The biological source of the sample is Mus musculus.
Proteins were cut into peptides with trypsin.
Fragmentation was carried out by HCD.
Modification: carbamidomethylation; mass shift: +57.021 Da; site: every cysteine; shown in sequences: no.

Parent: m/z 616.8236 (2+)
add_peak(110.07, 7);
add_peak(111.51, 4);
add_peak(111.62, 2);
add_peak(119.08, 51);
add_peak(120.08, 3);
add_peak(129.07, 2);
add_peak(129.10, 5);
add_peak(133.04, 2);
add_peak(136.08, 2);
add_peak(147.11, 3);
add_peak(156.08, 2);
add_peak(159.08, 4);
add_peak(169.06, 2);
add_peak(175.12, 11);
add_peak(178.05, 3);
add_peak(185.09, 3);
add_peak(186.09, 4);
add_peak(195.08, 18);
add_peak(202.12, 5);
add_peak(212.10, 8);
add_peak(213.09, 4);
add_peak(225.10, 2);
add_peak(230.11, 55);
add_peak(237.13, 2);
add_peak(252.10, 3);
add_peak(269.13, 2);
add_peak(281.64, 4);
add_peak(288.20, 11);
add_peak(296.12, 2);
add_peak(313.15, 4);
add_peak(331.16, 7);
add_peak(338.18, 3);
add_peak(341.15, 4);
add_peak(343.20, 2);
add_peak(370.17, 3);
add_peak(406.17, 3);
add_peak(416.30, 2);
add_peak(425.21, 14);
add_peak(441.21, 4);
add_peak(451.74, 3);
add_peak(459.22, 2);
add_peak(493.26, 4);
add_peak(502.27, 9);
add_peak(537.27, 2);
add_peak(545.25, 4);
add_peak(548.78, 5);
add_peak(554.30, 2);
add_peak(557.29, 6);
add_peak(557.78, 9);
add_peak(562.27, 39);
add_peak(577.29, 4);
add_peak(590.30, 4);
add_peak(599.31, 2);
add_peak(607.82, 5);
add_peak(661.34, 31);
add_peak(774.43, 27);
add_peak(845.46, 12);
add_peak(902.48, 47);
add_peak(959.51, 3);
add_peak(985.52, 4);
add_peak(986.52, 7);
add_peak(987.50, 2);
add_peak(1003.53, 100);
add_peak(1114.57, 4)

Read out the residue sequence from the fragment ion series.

The neutral mass calculated from the precursor m/z 616.8236 and charge 2+ is 1231.633 Da.

Reading from the C-terminal end, the y series starts at water plus a proton (19.018):
y1 175.12: +156.10 = R
y2 338.18: +163.06 = Y
y3 425.21: +87.03 = S
y4 562.27: +137.06 = H
y5 661.34: +99.07 = V
y6 774.43: +113.09 = L/I
y7 845.46: +71.03 = A
y8 902.48: +57.02 = G
y9 1003.53: +101.05 = T
Whole peptide (MH+) minus the last y ion: 229.11 = a gap that could be Q + T

Reading from the N-terminal end, the b series starts at a proton (1.007):
b2 230.11: +229.10 = a gap that could be Q + T
b3 331.16: +101.05 = T
b? 459.22: +128.06 = a gap that could be Q, or A + G

Putting the steps together: [229.10 Da]TGALVHSYR. This is not a full sequence. Read L as L or I.

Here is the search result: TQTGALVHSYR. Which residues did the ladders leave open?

229.10 = TQ (calculated 229.106)
Total: 1231.631 Da calculated, 1231.633 Da from the precursor.

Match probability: 99%
Identified fragments: [(110.07, "Imm-H"), (129.07, "int GA"), (136.08, "Imm-Y"), (159.08, "int TG"), (175.12, "y1"), (202.12, "a2"), (212.10, "b2-H2O"), (213.09, "b2-NH3"), (225.10, "int HS"), (230.11, "b2"), (237.13, "int VH"), (313.15, "b3-H2O"), (331.16, "b3"), (338.18, "y2"), (343.20, "int TGAL"), (370.17, "b4-H2O"), (425.21, "y3"), (441.21, "b5-H2O"), (451.74, "y8^2"), (459.22, "b5"), (493.26, "y9-H2O^2"), (502.27, "y9^2"), (545.25, "y4-NH3"), (554.30, "b6-H2O"), (557.29, "y10-H2O^2"), (557.78, "y10-NH3^2"), (562.27, "y4"), (607.82, "prec-H2O^2"), (661.34, "y5"), (774.43, "y6"), (845.46, "y7"), (902.48, "y8"), (985.52, "y9-H2O"), (1003.53, "y9"), (1114.57, "y10-NH3")]